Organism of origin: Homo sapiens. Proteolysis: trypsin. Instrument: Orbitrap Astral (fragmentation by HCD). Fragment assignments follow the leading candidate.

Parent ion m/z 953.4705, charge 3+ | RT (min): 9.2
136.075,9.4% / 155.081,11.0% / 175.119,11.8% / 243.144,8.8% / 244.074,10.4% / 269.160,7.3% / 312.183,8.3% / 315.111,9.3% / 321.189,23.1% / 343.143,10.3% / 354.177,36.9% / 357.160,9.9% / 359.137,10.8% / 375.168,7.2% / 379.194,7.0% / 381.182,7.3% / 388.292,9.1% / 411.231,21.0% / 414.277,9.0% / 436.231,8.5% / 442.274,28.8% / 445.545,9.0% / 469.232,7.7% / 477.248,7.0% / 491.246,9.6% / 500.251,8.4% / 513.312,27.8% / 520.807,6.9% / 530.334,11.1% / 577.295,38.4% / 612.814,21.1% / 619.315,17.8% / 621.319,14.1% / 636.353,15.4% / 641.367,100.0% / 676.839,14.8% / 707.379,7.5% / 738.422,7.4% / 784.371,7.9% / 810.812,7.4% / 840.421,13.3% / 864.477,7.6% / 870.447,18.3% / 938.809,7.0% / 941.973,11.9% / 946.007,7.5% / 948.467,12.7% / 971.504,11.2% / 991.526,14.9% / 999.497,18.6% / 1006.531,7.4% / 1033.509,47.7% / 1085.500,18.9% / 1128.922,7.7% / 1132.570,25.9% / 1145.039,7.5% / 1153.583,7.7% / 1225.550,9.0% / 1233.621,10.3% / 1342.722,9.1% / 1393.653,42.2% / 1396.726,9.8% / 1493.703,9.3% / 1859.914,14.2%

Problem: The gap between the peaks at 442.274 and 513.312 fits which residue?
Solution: The spacing of 71.038 matches alanine (A), whose residue mass is 71.037.

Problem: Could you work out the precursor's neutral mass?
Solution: From (m/z − 1.00728) × 3 we get 2857.390 Da.

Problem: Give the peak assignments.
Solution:
- 136.08: immonium Y
- 155.08: PG internal
- 175.12: y1+
- 312.18: b3-H2O++
- 315.11: C[+57.0215]PG internal
- 321.19: b3++
- 354.18: PGAQ internal
- 357.16: LC[+57.0215]T-H2O internal
- 359.14: PTC[+57.0215] internal
- 375.17: LC[+57.0215]T internal
- 411.23: b5-H2O++
- 414.28: a1+
- 436.23: y3+
- 442.27: b1+
- 491.25: b6-H2O++
- 500.25: b6++
- 513.31: b2+
- 577.30: b8++
- 612.81: b9++
- 619.32: y5-NH3+
- 636.35: y5+
- 641.37: b3+
- 676.84: b10++
- 707.38: y6+
- 738.42: b4+
- 870.45: y7+
- 971.50: a6+
- 999.50: b6+
- 1033.51: y8+
- 1132.57: y9+
- 1153.58: b8+
- 1233.62: y10+
- 1393.65: y11+
- 1859.91: y16+

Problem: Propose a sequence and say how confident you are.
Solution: [+304.2071]-HAQPTC[+57.0215]PGAQLC[+57.0215]TVYYASLNFR
Match confidence: firm
Next best: nothing close

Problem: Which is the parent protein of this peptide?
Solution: Fatty acid synthase (FASN, P49327), residues 1553 to 1574.

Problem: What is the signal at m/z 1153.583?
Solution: m/z 1153.583, ion b8+, the first 8 residues (HAQPTCPG), charge 1+.

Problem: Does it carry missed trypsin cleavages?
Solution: None.

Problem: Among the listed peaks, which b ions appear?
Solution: b1, b2, b3, b4, b6, b8, b9 and b10.